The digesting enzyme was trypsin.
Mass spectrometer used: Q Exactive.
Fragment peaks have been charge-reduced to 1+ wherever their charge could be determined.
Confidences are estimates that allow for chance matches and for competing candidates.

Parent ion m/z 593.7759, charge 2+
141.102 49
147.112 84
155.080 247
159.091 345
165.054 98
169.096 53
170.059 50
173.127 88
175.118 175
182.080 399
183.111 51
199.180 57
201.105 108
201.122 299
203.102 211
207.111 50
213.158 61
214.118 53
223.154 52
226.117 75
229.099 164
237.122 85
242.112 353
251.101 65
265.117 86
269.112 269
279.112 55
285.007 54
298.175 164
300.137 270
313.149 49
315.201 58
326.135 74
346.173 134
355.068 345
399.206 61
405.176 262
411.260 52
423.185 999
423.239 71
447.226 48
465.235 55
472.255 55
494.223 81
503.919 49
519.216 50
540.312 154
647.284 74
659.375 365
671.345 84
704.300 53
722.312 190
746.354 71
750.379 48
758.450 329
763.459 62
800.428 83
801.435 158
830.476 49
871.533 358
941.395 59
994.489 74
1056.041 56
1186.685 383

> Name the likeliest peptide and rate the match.
VTYTPMAPGSY - 99%

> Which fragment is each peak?
a2 (173.127), y1 (182.080), b2-H2O (183.111), b2 (201.122), internal-APG (226.117), internal-PGS (242.112), y2-H2O (251.101), y2 (269.112), internal-PMA (300.137), internal-APGS (313.149), y3 (326.135), b3-H2O (346.173), y4-H2O (405.176), y4 (423.185), b4-H2O (447.226), b4 (465.235), y5 (494.223), y7-H2O (704.300), y7 (722.312), b7-H2O (746.354)

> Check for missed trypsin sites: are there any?
It has none.

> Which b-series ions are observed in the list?
b2 and b4.

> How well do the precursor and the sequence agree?
Using the theoretical m/z of 593.7761, one obtains an error of -0.3 ppm.

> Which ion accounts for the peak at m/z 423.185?
Peak at m/z 423.185, assigned y4: the last 4 residues (PGSY), charge 1+.